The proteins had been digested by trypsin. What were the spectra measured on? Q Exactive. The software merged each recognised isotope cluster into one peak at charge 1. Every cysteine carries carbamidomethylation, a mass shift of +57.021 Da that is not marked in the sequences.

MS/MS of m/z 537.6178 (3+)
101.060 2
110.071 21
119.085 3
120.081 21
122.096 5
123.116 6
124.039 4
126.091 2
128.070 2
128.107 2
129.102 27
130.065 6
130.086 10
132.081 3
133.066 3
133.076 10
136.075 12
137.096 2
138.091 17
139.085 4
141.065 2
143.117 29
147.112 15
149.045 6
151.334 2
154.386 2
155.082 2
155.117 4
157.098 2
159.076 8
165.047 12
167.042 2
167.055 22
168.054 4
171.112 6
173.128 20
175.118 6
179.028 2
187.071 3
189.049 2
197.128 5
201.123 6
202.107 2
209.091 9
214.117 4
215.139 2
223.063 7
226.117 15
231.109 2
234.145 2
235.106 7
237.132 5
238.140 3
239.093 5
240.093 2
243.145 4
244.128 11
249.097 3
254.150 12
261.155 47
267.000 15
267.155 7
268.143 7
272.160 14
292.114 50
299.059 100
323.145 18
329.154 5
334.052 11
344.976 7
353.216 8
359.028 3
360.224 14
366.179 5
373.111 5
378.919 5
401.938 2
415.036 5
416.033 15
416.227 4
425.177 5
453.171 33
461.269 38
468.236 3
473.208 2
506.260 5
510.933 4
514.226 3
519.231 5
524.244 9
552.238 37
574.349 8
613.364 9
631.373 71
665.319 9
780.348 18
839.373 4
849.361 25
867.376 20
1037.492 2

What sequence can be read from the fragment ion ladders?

The precursor at m/z 537.6178 with charge 3+ has a neutral mass of 1609.832 Da.

y series (read from the C-terminus; start 19.018, water plus a proton):
y1 147.112: +128.094 = K
y2 261.155: +114.043 = N
y3 360.224: +99.069 = V
y4 461.269: +101.045 = T
y5 574.349: +113.080 = L/I
y6 631.373: +57.024 = G
Whole peptide (MH+) minus the last y ion: 979.47 = a stretch of undetermined residues

b series (read from the N-terminus; start 1.007, a proton):
b 187.071: +186.064 = possibly W, or A + D, or E + G
b 453.171: +266.100 = possibly E + H
b 552.238: +99.067 = V
b 665.319: +113.081 = L/I
b 780.348: +115.029 = D
b 867.376: +87.028 = S
b 1037.492: +170.116 = possibly A + V, or G + L/I

Given the precursor mass, the b ion at 867.376 and the y ion at 631.373 break bonds that are 113.10 apart: L/I

From these steps alone: [186.064][266.100]VLDSLGLTVNK. L stands for leucine or isoleucine, which have the same mass.

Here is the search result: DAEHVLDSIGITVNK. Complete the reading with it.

- DA: calculated 186.064, observed 186.064
- EH: calculated 266.102, observed 266.100
Whole peptide: calculated 1609.831 Da, measured 1609.832.

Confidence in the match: high
Peaks accounted for: imm(H) (110.07), y1-H2O (129.10), y1-NH3 (130.09), y1 (147.11), a2 (159.08), b2 (187.07), y2-H2O (243.15), y2-NH3 (244.13), internal GIT-H2O (254.15), y2 (261.16), internal GIT (272.16), y3 (360.22), a4 (425.18), b4 (453.17), y4 (461.27), a5 (524.24), b5 (552.24), y5 (574.35), y6-H2O (613.36), y6 (631.37), b6 (665.32), b7 (780.35), b8-H2O (849.36), b8 (867.38), b10 (1037.49)